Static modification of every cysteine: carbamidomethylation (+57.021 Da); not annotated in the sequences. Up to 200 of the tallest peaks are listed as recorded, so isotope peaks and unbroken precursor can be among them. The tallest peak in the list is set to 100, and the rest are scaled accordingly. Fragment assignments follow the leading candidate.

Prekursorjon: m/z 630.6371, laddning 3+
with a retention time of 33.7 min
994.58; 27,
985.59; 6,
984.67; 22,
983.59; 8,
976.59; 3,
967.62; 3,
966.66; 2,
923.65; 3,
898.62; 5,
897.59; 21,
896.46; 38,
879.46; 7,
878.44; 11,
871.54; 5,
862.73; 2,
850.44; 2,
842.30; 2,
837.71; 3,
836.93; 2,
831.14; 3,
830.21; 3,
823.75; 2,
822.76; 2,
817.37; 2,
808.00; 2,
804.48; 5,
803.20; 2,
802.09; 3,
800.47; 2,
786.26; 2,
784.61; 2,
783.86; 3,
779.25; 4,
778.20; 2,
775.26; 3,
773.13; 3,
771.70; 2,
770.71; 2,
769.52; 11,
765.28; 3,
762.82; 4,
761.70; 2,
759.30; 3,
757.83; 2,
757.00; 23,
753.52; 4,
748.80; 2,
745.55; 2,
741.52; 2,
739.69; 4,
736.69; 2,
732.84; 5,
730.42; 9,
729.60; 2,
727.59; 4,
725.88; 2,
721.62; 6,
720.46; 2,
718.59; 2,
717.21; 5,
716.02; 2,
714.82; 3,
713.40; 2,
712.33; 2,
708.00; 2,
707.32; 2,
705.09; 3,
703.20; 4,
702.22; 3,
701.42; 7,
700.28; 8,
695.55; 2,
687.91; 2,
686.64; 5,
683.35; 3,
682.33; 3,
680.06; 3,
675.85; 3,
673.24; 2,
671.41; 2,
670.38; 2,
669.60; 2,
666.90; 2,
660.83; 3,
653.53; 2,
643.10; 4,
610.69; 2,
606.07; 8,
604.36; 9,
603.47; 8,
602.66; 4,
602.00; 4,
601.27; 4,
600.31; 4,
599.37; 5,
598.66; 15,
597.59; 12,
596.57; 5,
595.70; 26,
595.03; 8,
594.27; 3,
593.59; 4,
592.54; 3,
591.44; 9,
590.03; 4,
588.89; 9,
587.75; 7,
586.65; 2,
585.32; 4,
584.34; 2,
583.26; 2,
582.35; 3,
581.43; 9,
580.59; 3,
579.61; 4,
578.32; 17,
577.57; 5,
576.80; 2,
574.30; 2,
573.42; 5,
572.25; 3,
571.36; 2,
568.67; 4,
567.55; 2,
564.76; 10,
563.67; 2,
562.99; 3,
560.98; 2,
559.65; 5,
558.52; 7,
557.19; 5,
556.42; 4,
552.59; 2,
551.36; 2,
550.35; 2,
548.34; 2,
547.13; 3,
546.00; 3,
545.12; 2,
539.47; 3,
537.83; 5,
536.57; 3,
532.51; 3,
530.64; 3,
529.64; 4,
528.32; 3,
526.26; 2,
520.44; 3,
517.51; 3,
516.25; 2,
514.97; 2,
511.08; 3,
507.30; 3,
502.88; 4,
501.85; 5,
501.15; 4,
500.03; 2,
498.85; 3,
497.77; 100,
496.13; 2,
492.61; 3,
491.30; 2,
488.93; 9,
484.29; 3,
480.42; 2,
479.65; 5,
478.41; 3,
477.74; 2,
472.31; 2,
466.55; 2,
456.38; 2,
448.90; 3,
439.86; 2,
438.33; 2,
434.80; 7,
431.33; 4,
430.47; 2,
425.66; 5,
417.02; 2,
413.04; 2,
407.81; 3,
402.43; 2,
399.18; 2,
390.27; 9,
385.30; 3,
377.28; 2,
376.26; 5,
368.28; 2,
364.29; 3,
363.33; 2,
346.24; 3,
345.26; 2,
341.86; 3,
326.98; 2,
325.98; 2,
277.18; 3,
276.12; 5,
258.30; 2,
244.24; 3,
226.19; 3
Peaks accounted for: 769.52: y6, 994.58: y8 +PQ, 595.70: y10++ +PV, 730.42: y13++ +PN(deam)G, 528.32: b5, 896.46: b9, 390.27: b8-H2O++, 878.44: b9-H2O, 770.71: y6 iso1, 879.46: b9-H2O iso1
Likeliest peptide: QTSNPN(deam)GPVPQYQTTTR
Estimated probability: 80%
Not ruled out: Q(deam)TSNPNGPVPQYQTTTR (confidence 5%)
Observed mass: 1888.889 Da

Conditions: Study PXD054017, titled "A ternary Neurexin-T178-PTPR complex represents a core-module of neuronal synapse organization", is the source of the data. Species listed for the study: Mus musculus and Rattus norvegicus. Sample details: material: brain membrane fraction; treatment: affinity purification with anti-NRX1A; method: Orbitrap Elite, CID top10. Protease: trypsin. Fragmentation | CID. Expect fragment mass errors of up to 0.5 m/z.